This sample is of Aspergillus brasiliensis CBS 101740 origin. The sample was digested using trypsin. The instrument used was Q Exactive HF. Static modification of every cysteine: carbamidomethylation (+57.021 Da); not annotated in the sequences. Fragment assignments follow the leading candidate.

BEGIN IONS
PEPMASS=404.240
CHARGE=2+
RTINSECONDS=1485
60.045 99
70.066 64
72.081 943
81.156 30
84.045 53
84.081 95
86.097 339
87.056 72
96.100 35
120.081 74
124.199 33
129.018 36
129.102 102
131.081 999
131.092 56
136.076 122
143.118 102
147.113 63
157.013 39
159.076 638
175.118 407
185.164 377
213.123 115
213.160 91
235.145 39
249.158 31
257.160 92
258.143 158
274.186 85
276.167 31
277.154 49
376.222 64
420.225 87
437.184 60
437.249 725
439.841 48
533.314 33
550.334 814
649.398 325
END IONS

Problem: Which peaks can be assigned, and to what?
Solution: 175.118 is y1 +R, 274.186 is y2 +V, 437.249 is y3 +Y, 550.334 is y4 +I, 649.398 is y5 +V, 159.076 is b2 +SA, 258.143 is b3 +V, 257.160 is y2-NH3, 420.225 is y3-NH3, 60.045 is a1, 131.081 is a2, 185.164 is int. VI-CO, 213.160 is int. VI, 249.158 is int. IY-CO, 277.154 is int. IY, 376.222 is int. VIY, 72.081 is imm(V), 86.097 is imm(L/I), 136.076 is imm(Y)

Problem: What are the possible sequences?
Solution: SAVIYVR
Confidence: secure
Next best: none in contention

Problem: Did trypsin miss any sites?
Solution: The peptide contains none.